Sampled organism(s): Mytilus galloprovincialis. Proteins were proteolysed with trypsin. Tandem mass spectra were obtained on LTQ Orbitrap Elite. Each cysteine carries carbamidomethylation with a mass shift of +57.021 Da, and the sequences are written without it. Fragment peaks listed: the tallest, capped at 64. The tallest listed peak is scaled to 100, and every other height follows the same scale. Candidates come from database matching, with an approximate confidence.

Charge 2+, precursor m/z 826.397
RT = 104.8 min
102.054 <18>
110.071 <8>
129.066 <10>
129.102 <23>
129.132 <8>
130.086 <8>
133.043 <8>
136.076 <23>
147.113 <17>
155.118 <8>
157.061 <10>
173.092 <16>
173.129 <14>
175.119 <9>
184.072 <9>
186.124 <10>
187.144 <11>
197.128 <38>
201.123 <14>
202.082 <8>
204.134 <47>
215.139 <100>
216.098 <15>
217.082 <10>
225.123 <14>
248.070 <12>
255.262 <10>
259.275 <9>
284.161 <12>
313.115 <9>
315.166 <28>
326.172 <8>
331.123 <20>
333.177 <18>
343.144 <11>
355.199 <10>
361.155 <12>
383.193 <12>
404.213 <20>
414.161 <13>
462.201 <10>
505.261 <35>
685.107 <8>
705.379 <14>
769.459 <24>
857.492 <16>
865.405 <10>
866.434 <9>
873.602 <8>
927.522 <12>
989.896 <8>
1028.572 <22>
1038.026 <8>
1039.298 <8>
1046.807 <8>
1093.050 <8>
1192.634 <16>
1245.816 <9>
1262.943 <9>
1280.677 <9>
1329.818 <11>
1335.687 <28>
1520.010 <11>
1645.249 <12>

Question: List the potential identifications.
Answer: ELTDNTLCSITAEGK
Match confidence: very strong, 99%
Alternatives: none found

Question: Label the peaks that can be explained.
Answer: 102.05 (a1), 129.10 (y1-18), 130.09 (y1-17), 133.04 (C(cam) immonium), 147.11 (y1), 186.12 (y2-18), 204.13 (y2), 215.14 (a2), 225.12 (b2-18), 313.12 (internal TDN-18), 315.17 (y3-18), 326.17 (b3-18), 331.12 (internal TDN), 333.18 (y3), 343.14 (internal LCS-18), 361.16 (internal LCS), 404.21 (y4), 462.20 (internal TLCS), 505.26 (y5), 705.38 (y7), 865.41 (y8)

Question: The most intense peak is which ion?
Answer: m/z 215.139 corresponds to a2, i.e. the first 2 residues (EL), charge 1+, minus CO.

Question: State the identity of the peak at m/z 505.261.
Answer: The ion y5 accounts for m/z 505.261: the last 5 residues (TAEGK), charge 1+.